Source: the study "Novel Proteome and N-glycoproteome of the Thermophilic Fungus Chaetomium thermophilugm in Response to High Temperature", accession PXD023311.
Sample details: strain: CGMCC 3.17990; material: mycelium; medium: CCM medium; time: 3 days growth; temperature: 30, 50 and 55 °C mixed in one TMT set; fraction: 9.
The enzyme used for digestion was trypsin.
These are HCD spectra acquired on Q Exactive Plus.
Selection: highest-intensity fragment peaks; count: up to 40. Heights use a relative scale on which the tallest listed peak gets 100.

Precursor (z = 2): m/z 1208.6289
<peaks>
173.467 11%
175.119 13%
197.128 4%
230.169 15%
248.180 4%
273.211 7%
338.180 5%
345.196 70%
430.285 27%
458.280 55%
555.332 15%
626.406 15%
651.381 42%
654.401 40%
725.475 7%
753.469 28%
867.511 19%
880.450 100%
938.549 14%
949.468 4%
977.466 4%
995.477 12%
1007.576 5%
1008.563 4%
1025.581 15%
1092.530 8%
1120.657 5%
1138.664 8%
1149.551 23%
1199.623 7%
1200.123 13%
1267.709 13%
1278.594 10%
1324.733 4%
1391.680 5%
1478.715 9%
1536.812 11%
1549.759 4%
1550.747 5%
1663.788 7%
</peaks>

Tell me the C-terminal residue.
R, arginine.

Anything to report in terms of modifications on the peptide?
Yes, a TMT 6/10/11-plex tag on the N-terminus and deamidation on N13.

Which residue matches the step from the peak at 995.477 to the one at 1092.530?
Between the peaks lies a gap of 97.053, matching proline (P), for which the residue mass is 97.053.

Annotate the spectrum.
y1 175.119, int(PV) 197.128, intact tag 230.169, y2 338.180, b1 345.196, a2 430.285, b2 458.280, b3 555.332, a4 626.406, y5 651.381, b4 654.401, a5 725.475, b5 753.469, b6 867.511, y8 880.450, b7 938.549, y9-H2O 977.466, y9 995.477, b8-H2O 1007.576, b8-NH3 1008.563, b8 1025.581, y10 1092.530, b9-H2O 1120.657, b9 1138.664, y11 1149.551, precursor-H2O^2 1199.623, precursor-NH3^2 1200.123, b10 1267.709, y12 1278.594, b11 1324.733, y13 1391.680, y14 1478.715, b13 1536.812, y15 1549.759, y16 1663.788

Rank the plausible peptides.
(tmt)-DLPVVNASIEGPN(deam)GGDTIVYR - 0.99

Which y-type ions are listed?
y1, y2, y5, y8, y9, y10, y11, y12, y13, y14, y15 and y16.

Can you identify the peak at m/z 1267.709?
What appears at m/z 1267.709 is b10, namely the first 10 residues (DLPVVNASIE), charge 1+.

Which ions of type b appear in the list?
b1, b2, b3, b4, b5, b6, b7, b8, b9, b10, b11 and b13.